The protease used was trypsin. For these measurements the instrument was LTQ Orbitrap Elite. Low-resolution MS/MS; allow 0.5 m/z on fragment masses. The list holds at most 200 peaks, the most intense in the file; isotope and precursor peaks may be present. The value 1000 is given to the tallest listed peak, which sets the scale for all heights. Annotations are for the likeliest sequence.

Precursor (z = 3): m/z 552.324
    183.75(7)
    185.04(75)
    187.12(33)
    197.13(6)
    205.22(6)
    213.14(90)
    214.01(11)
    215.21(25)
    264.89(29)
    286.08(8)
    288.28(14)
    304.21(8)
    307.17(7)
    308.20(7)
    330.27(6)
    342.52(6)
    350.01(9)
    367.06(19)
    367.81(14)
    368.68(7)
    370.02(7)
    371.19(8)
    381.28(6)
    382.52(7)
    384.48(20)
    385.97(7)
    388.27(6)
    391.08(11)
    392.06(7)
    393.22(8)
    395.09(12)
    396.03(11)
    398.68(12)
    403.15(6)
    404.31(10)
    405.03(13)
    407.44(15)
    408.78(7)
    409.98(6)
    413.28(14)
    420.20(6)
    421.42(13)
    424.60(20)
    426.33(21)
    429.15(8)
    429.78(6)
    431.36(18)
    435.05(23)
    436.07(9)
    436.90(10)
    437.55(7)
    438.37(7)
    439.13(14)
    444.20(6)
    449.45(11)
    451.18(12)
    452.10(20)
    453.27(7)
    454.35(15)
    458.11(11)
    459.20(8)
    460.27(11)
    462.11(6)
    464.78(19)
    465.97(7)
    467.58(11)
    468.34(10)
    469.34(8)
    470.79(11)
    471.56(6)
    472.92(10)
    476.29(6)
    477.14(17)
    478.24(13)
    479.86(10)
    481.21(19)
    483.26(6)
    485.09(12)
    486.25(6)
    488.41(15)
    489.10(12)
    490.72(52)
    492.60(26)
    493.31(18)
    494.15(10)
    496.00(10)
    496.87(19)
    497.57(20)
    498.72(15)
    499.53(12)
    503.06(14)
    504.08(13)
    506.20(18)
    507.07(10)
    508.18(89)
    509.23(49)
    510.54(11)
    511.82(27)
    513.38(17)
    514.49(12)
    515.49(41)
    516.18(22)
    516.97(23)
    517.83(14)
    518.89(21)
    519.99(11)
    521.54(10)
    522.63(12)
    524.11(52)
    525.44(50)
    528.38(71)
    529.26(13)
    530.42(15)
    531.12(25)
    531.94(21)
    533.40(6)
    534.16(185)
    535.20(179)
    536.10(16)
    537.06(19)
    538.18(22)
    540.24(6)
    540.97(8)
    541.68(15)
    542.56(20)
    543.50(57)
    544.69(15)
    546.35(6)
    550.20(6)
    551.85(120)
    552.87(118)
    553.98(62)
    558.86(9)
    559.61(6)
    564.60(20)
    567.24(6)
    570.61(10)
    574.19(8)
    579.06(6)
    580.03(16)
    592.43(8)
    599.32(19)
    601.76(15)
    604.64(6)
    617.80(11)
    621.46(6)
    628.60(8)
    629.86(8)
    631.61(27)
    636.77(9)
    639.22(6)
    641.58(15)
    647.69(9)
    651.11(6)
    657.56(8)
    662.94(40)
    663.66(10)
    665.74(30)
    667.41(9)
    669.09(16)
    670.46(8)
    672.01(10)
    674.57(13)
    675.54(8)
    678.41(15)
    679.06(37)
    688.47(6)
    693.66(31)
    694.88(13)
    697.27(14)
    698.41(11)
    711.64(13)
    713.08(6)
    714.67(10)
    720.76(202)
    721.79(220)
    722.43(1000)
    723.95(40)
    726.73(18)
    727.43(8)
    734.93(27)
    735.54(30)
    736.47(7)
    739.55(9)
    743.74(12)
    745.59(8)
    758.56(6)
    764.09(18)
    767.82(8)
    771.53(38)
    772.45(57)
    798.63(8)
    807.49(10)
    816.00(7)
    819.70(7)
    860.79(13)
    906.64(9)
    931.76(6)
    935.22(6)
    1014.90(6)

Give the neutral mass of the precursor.
1653.950 Da, i.e. (m/z − 1.00728) × 3.

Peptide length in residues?
16 residues long.

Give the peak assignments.
528.38 y5
693.66 y13 2+
721.79 y14 2+ +G
771.53 y15 2+ +V
213.14 b2 +IV
426.33 b9 2+
508.18 b10 2+ +Y
564.60 b11 2+ +I
529.26 y5 isotope

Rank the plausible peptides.
1) IVGGAVPKEYIPGVQK (confidence 0.95)